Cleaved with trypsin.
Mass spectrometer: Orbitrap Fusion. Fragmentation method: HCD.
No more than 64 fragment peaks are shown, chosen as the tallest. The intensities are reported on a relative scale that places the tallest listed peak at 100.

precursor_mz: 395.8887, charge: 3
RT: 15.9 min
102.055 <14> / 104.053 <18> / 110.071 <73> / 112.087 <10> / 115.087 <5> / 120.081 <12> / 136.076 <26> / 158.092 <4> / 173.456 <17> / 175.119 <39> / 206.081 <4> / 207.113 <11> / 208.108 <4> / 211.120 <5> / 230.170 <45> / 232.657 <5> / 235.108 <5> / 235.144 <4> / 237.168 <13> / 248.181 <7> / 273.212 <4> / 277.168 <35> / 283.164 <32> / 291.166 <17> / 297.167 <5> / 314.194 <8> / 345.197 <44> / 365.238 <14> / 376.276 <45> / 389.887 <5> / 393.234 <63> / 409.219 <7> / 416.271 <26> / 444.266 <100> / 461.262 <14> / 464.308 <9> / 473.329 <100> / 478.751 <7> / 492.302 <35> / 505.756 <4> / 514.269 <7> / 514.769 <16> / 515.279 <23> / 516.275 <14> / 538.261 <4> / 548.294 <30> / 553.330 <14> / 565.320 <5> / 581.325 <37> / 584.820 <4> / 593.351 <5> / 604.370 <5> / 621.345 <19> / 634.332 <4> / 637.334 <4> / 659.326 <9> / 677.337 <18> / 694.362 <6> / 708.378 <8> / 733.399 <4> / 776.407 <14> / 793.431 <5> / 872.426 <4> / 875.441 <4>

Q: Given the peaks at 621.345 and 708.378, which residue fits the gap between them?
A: Observed difference: 87.033. Matching residue: serine (S). Residue mass: 87.032.

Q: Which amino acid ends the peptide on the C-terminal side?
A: Arginine [R].

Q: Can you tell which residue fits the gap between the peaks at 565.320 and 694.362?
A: Difference 129.042, in line with glutamate (E) (residue mass 129.043).

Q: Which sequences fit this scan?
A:
1. [+229.1629]-YVESFRR (very high)

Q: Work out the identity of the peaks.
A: 393.23 is b1, 230.17 is whole tag, 175.12 is y1, 492.30 is b2, 283.16 is y4^2, 548.29 is y4-NH3, 136.08 is imm Y, 621.35 is b3, 677.34 is y5-NH3, 102.06 is imm E, 365.24 is a1, 776.41 is y6-NH3, 461.26 is y3-NH3, 120.08 is imm F, 112.09 is imm R-NH3, 464.31 is a2, 708.38 is b4, 314.19 is y2-NH3, 694.36 is y5, 565.32 is y4, 389.89 is precursor-H2O^3, 793.43 is y6, 593.35 is a3, 158.09 is y1-NH3

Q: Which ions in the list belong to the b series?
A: b1, b2, b3 and b4.

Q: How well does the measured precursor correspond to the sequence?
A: Compared with the calculated m/z (395.8908), the error amounts to -5.2 ppm.

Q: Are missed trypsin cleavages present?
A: Number missed: 1, directly after R6.